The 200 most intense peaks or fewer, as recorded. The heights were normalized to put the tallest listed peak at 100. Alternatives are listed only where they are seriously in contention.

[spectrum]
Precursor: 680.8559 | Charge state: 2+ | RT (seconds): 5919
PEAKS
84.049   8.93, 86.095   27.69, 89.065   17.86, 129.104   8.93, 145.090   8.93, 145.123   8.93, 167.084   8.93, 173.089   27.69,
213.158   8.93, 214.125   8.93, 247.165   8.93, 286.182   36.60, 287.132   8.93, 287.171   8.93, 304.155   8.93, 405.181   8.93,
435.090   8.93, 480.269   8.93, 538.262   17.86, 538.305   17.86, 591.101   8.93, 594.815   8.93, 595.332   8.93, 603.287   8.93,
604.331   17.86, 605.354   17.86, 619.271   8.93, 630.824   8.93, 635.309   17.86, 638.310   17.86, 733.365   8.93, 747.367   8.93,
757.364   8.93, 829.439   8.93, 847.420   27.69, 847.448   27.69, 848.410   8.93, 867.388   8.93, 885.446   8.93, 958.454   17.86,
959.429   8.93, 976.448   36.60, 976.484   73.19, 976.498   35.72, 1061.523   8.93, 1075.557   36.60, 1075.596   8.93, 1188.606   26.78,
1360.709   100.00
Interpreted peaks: 304.155 is y2 | 604.331 is y5 | 733.365 is y6 | 847.420 is y7 | 976.484 is y8 | 1075.557 is y9 | 538.262 is y9(2+) | 1188.606 is y10 | 594.815 is y10(2+) | 173.089 is b2 | 286.182 is b3 | 757.364 is b7 | 287.132 is y2-NH3 | 829.439 is y7-H2O | 958.454 is y8-H2O | 959.429 is y8-NH3 | 145.090 is a2 | 213.158 is int LV | 86.095 is imm. L/I | 848.410 is y7 13C
Call: TALVENEAKTER, probability 99%
Formula: C56H97N17O22
Calculated monoisotopic mass: 1359.6994 Da
Explained intensity: 46%
Backbone bonds with an ion: 7 of 11
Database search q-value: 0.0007
From protein: Peptidylprolyl isomerase CBF2 (cbf2, A0A1Q2RQU5)
Protein positions: 88-99
Measured neutral mass: 1359.697 Da
Stretches of unproven order: T1-A2, A8-T10, E11-R12

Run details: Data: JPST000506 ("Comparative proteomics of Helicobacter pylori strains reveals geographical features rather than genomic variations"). The sample: organism: Helicobacter pylori. Digestion enzyme: trypsin.